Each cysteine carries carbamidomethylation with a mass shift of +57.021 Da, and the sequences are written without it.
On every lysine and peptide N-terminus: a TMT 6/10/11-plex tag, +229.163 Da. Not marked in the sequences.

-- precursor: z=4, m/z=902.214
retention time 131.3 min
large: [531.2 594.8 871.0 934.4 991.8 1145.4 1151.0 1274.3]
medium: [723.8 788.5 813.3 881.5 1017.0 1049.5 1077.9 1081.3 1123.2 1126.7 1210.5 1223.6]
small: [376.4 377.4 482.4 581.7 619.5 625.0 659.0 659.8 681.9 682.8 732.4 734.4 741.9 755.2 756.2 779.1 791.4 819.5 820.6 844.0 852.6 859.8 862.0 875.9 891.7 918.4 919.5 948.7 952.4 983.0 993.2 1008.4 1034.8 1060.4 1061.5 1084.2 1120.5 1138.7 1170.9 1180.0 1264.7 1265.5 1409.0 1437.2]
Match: FKGPGDTSNFDDYEEEEIRVSINEK, 99%
PTMs: only the fixed ones | Calculated mass: 3604.8142 Da | Share of listed intensity explained: 49% | Backbone bonds with an ion: 16 of 24 | Protein: cAMP-dependent protein kinase catalytic subunit alpha (PRKACA, P17612) | Location: 319-343 | Measured neutral mass: 3604.827 Da | Order not fixed by the main ion series: F1-K2, P4-D6, T7-S8, I18-V20, N23-E24
Peaks accounted for:
  376.4 y1
  531.2 b6++
  594.8 y8++
  619.5 y3
  625.0 b8++
  659.0 y9++
  681.9 b9++
  723.8 y10++
  732.4 y4
  734.4 b2
  791.4 b3
  813.3 b11++
  819.5 y5
  820.6 y5 isotope
  852.6 y12++
  934.4 y13++
  952.4 b13++ or y23-H2O+++
  991.8 y14++
  1049.5 y15++
  1077.9 b24+++
  1081.3 b15++
  1145.4 b16++
  1180.0 y17++
  1210.5 b17++

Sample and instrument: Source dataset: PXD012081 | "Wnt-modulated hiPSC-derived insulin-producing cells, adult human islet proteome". Taxonomy: Homo sapiens. Sample conditions: run type: fraction series; material: hiPSC-derived pancreatic endocrine cells and adult pancreatic islets (mixed in TMT pool); extract: basic pH reversed-phase peptide fraction. The digestion used trypsin. The measurements used Orbitrap Fusion as the mass spectrometer and CID for fragmentation. MS2 resolution: low (0.5 m/z tolerance).